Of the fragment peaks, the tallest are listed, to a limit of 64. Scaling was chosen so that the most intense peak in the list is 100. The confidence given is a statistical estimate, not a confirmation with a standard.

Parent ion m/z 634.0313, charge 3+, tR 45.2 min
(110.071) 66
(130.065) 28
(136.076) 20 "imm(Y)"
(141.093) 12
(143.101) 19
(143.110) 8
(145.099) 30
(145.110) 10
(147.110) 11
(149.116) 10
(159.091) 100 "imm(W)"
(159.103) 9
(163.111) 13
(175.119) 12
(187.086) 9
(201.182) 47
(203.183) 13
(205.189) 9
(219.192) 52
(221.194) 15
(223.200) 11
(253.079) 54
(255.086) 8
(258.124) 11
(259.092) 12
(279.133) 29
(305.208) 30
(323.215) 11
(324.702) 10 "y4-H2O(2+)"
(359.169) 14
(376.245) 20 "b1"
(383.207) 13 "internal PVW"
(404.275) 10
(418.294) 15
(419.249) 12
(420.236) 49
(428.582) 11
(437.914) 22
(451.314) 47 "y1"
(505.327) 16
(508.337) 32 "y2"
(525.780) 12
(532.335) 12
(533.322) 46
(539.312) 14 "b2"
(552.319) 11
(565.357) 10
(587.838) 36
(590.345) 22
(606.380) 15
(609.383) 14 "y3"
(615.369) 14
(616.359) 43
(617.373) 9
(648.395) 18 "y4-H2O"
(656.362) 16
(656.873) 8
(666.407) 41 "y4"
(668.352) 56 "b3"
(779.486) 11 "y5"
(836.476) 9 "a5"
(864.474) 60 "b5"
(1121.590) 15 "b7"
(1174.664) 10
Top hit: (itraq8)-AYEPVWAIGTGK(itraq8)
Estimated confidence: 99%
Runners-up: none
Mods: an iTRAQ 8-plex tag on the N-terminus and an iTRAQ 8-plex tag on K12
Molecular formula: C75[13C]14H138N20[15N]2O23
Source protein: Triosephosphate isomerase (TIM, K0E682)
Protein positions: 164-175
Order not fixed by the main ion series: P4-V5, W6-A7

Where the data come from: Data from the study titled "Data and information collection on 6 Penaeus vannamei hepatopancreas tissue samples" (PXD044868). The sample derives from Penaeus vannamei. Experimental condition: material: hepatopancreas; treatment: white spot syndrome virus infection; time: 12 h post infection. The digestion used trypsin. Acquired on Q Exactive HF.